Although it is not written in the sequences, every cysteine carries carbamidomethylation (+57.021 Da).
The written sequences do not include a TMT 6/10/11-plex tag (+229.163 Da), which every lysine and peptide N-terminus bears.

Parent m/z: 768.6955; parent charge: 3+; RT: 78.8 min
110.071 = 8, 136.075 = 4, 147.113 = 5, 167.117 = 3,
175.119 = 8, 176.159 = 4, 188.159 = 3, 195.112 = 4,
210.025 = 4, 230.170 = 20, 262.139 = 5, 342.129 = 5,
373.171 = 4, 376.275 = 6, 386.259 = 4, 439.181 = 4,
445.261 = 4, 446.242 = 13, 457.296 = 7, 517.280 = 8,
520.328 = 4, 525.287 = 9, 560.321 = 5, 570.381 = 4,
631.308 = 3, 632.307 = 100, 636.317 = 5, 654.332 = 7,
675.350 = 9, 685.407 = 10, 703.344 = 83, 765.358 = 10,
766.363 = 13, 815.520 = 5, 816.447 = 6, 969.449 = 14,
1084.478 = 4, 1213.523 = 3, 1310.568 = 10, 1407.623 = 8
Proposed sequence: TDADAPPPPEDWEEHVNR (0.99)
Calculated monoisotopic mass: 2303.0657 Da; Intensity explained: 77%; Backbone bonds with an ion: 12 of 17; Neutral mass: 2303.065 Da; Order not shown by the fragments: T1-D2, W12-E13, H15-N17
Peak identities: {"y1": 175.119, "y4": 525.287, "y5": 654.332, "y7": 969.449, "y8": 1084.478, "y9": 1213.523, "y10": 1310.568, "y11": 1407.623, "b2": 446.242, "b3": 517.280, "b4": 632.307, "b5": 703.344, "y5-H2O": 636.317, "y6-H2O": 765.358, "a5": 675.350, "internal PP-CO": 167.117, "internal PP": 195.112, "internal PED": 342.129, "internal PPED": 439.181, "imm(H)": 110.071, "tag ion": 230.170}

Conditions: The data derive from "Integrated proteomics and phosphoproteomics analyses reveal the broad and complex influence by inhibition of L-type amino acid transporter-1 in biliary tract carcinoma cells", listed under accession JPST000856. Material from Homo sapiens was analysed. Cells treated with JPH203 for 1 day; proteins digested, TMT-labelled, phosphopeptides enriched by immobilized metal affinity chromatography (IMAC) or whole proteome analysed; fractionated; LC-MS/MS on Q Exactive with MS2-based TMT quantitation. Experimental condition: strain: KKU-100; material: biliary tract cancer cells; extract: whole proteome. Digestion: trypsin. Analysis was carried out on Q Exactive.